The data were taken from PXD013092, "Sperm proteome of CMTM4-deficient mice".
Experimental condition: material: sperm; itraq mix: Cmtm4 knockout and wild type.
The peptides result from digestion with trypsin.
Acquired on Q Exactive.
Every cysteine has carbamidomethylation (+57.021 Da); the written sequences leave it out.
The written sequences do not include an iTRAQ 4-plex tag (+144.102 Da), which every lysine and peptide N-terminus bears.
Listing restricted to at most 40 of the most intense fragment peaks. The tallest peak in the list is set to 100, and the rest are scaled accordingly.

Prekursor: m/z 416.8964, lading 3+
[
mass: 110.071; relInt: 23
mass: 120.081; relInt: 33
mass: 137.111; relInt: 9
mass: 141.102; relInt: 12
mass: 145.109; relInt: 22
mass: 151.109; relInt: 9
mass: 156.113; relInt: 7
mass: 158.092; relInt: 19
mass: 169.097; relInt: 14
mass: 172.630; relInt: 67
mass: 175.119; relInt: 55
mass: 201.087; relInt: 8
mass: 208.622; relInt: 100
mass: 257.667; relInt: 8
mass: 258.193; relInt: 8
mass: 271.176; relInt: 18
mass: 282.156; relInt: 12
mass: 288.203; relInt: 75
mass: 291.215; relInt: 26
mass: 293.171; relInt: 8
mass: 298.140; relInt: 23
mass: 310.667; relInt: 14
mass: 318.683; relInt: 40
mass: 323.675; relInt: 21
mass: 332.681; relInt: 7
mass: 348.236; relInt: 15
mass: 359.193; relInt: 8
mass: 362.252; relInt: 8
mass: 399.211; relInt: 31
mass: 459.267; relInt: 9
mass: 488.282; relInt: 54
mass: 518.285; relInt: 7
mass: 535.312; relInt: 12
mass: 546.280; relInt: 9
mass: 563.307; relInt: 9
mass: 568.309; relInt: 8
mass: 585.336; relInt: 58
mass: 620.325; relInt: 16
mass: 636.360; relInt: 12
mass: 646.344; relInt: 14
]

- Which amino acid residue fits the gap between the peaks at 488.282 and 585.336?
  That is a gap of 97.054, so it matches proline (P) (residue mass 97.053).

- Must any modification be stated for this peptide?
  No modification to report.

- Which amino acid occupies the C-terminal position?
  The residue is arginine (R).

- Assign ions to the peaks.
  175.119  y_1+ +R
288.203  y_2+ +L
488.282  y_4+ +AE
585.336  y_5+ +P
293.171  y_5++
151.109  b_1++ +R
208.622  b_2++ +D
563.307  b_3+ +F
282.156  b_3++
332.681  b_4++ +T
158.092  y_1-NH3+
271.176  y_2-NH3+
568.309  y_5-NH3+
399.211  b_2-NH3+
546.280  b_3-NH3+
646.344  b_4-H2O+
323.675  b_4-H2O++
535.312  a_3+
141.102  internal-PA-CO
169.097  internal-PA
201.087  internal-AE
298.140  internal-PAE
120.081  Imm-F
145.109  cleaved tag

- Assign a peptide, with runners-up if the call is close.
  RDFTPAELR, 99%

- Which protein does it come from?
  Membrane-associated progesterone receptor component 1 (Pgrmc1, O55022), residues 71 to 79.

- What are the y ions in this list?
  y1, y2, y4 and y5.

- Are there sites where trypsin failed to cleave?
  Cleavage was missed after R1, for a total of 1.

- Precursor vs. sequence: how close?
  -5.6 ppm, based on a calculated m/z of 416.8987.